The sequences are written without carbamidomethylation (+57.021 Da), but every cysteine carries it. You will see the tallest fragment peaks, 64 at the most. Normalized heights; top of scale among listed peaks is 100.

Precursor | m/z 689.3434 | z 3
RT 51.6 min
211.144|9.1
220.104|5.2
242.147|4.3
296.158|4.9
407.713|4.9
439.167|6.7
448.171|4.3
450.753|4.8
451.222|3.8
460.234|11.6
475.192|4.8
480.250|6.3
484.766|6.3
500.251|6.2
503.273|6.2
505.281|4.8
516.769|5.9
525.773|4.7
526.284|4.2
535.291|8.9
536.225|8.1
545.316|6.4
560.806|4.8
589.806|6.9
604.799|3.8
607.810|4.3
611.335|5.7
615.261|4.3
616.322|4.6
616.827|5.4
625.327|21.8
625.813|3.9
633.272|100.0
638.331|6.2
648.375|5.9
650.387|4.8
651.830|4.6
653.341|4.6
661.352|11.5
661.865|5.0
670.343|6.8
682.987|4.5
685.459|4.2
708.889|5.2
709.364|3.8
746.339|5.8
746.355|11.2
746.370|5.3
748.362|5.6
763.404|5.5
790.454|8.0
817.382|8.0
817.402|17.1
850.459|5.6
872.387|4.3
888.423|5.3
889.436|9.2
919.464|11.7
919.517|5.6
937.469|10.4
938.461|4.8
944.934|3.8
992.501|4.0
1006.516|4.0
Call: EQHLAALSSLQAALPPS[Phospho]PR 99%
Modifications: phosphorylation on S17; Explained intensity: 53%; Protein: Exocyst complex component 3-like protein (EXOC3L1, Q86VI1); Position in protein: 694-712; Species: Homo sapiens; Neutral mass: 2065.008 Da; Residues the ladder does not order: E1-L7, S17-R19
Peak labels: 211.144 is internal LP, 242.147 is internal LQ, 439.167 is y3, 460.234 is b9-H2O²⁺, 475.192 is internal LPPS[Phospho], 516.769 is b10-H2O²⁺, 525.773 is b10²⁺, 535.291 is y5-H3PO4, 536.225 is y4, 589.806 is b11²⁺, 615.261 is y5-H2O, 616.322 is b12-H2O²⁺, 616.827 is b12-H2O²⁺ isotope, 625.327 is b12²⁺, 633.272 is y5, 648.375 is y6-H3PO4, 746.355 is y6, 763.404 is b7, 790.454 is y8-H3PO4, 888.423 is y8, 919.464 is b9-H2O, 937.469 is b9

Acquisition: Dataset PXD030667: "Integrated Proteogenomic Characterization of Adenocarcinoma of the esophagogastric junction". Sample origin: Homo sapiens. For digestion, trypsin was used. The mass spectrometer was autoflex.